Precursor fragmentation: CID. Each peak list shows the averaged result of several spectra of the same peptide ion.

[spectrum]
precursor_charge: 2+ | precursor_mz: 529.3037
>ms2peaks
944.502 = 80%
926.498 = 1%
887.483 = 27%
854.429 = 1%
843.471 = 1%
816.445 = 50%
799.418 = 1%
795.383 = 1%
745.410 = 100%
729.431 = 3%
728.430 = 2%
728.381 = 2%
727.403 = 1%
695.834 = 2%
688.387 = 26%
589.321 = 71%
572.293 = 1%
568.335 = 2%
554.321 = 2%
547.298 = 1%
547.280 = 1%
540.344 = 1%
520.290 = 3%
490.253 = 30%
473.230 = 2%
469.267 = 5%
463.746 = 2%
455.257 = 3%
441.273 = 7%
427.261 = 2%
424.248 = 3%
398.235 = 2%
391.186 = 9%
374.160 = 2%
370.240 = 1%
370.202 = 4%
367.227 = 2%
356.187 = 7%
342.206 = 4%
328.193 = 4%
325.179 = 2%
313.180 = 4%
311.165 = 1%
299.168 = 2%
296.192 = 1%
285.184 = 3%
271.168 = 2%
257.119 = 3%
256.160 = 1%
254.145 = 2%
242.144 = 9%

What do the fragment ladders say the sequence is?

Precursor: m/z 529.3037; charge: 2+; neutral mass: 1056.593 Da.

Reading from the C-terminal end, the y series starts at water plus a proton (19.018):
y? 391.186: +372.168 = a mass that would fit W + W
y? 490.253: +99.067 = V
y? 589.321: +99.068 = V
y? 688.387: +99.066 = V
y? 745.410: +57.023 = G
y? 816.445: +71.035 = A
y? 887.483: +71.038 = A
y? 944.502: +57.019 = G
The last y ion falls 113.10 short of MH+, which corresponds to L/I

With a proton (1.007) as the starting point, the b ladder from the N-terminus reads:
b? 242.144: +241.137 = a gap consistent with L/I + Q
b? 313.180: +71.036 = A
b? 370.202: +57.022 = G
b? 469.267: +99.065 = V
b? 568.335: +99.068 = V

What the steps support is LGAAGVVV(372.168 Da); they leave the rest open. L stands for leucine or isoleucine, which have the same mass.

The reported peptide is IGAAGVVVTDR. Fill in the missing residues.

The gap of 372.168 is TDR, calculated 372.176.
Calculated mass 1056.593 Da; observed 1056.593 Da.

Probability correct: 99%
Matched peaks: 242.144 -> b3; 256.160 -> GVV internal; 257.119 -> GAAG internal; 285.184 -> a4; 299.168 -> AAGV internal; 313.180 -> b4; 342.206 -> a5; 370.202 -> b5; 374.160 -> y3-NH3; 391.186 -> y3; 441.273 -> a6; 463.746 -> y10-H2O(2+); 469.267 -> b6; 473.230 -> y4-NH3; 490.253 -> y4; 520.290 -> prec-H2O(2+); 540.344 -> a7; 568.335 -> b7; 572.293 -> y5-NH3; 589.321 -> y5; 688.387 -> y6; 727.403 -> y7-H2O; 728.381 -> y7-NH3; 745.410 -> y7; 799.418 -> y8-NH3; 816.445 -> y8; 887.483 -> y9; 926.498 -> y10-H2O; 944.502 -> y10